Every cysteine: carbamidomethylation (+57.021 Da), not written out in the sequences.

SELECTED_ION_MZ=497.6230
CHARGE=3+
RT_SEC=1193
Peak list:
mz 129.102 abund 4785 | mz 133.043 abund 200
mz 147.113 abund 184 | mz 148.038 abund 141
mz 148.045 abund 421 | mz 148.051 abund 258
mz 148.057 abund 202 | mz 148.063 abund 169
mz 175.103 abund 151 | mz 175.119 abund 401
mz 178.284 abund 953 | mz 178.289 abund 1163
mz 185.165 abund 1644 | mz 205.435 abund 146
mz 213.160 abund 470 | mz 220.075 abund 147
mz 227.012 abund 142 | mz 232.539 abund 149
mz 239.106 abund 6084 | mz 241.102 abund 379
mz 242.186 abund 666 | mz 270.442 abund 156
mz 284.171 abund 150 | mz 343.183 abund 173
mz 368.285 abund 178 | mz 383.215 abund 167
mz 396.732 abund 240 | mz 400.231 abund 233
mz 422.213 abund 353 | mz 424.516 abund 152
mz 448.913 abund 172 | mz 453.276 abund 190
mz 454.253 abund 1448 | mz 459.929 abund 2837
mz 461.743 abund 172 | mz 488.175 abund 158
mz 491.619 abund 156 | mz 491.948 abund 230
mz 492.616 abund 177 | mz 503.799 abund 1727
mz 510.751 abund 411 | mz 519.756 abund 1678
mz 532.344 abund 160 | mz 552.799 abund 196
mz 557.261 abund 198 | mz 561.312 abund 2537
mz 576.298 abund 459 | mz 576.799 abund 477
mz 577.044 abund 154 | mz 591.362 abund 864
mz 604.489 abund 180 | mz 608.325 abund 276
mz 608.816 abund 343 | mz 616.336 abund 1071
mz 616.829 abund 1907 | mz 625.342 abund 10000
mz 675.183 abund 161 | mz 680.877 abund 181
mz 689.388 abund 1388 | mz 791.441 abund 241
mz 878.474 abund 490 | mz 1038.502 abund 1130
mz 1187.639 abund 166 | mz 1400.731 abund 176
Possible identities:
1) IKQDTIVHRPQR (0.99)
Formula: C64H111N23O18
Precursor mass error: -0.4 ppm
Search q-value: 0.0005
Species: Escherichia coli
Observed mass: 1489.847 Da
Order not shown by the fragments: V7-R9, P10-Q11
Identified fragments:
ion	m/z
y10++	625.342
y11+++	459.929
y9++	561.312
y10-NH3++	616.829
y8++	503.799
internal IV-CO	185.165
y11++	689.388
y10-H2O++	616.336
b2	242.186
internal IV	213.160
y1	175.119
y6++	396.732
y3	400.231
precursor-NH3+++	491.948
y9-NH3++	552.799
y7++	453.276
y11-NH3++	680.877
precursor-H2O+++	491.619

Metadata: The sample was sourced from Escherichia coli. The sample: run type: fraction series; strain: K12; material: affinity pull-down eluate from cell lysate; genotype: SPA-tagged rpoB; treatment: anti-FLAG pull-down, bait RpoB; extract: sulfo-SDA crosslinked tryptic peptides, peptide size exclusion fraction; fraction: SEC fraction 11. Digestion of the proteins employed trypsin. The instrument used was Orbitrap Fusion Lumos.